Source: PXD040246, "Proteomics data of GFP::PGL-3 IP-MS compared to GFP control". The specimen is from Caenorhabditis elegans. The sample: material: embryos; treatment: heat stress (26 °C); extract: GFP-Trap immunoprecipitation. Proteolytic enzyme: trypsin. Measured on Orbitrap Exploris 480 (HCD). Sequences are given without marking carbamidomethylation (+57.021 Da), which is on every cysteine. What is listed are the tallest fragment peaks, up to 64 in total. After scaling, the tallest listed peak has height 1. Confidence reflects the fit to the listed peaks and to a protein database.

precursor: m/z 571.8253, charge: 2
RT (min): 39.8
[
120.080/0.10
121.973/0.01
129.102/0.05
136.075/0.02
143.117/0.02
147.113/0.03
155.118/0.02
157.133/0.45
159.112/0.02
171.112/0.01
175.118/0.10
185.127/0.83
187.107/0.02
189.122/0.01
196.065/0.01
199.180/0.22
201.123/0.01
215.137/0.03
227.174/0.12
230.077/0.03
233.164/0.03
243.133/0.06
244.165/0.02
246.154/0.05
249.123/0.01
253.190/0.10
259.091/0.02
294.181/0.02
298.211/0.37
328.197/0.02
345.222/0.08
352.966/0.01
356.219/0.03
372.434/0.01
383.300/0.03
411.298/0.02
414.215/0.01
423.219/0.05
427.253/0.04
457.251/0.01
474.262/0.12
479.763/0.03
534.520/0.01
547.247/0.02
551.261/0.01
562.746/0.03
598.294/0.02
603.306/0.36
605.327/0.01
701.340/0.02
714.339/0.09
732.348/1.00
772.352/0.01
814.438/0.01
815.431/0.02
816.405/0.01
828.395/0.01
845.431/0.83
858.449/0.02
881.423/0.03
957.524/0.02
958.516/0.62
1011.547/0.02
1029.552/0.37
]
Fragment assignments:
175.118,y1
246.154,y2
345.222,y3
474.262,y4
603.306,y5
732.348,y6
845.431,y7
423.219,y7²⁺
958.516,y8
479.763,y8²⁺
1029.552,y9
185.127,b2
298.211,b3
411.298,b4
328.197,y3-NH3
714.339,y6-H2O
414.215,y7-H2O²⁺
1011.547,y9-H2O
157.133,a2
383.300,a4
143.117,internal VA-CO
171.112,internal VA
199.180,internal LL-CO
215.137,internal LE-CO
227.174,internal LL
243.133,internal LE
259.091,internal EE
356.219,internal LLE
427.253,internal ALLE
Likeliest peptide: IALLEEEVAR
Probability: 0.99
Mods: none | Chemical formula: C50H87N13O17 | Precursor error: +1.5 ppm | Intensity explained: 88% | Bonds covered: 9 of 9 | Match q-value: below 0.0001 | Observed mass: 1141.636 Da | Residues the ladder does not order: none